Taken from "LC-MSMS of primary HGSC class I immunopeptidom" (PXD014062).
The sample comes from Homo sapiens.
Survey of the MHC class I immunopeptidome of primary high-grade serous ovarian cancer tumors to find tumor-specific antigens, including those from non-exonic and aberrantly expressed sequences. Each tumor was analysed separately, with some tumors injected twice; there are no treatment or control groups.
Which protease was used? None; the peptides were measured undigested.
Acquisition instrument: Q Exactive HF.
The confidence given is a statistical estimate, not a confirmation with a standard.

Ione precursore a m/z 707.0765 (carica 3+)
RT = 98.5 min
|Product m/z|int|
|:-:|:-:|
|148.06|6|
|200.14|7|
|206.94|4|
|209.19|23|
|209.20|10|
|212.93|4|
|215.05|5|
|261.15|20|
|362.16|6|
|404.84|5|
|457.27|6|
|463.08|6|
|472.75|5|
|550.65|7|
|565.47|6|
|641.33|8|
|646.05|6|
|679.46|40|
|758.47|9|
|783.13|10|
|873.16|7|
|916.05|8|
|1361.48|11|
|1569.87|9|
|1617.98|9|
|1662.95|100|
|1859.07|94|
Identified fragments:
148.06 → y(1)
200.14 → int. KA
261.15 → y(2)
457.27 → b(4)
1662.95 → b(15)
1859.07 → b(17)
First choice: EKAKPALEDLRQGLLPVLE - 60% / none of these - 40%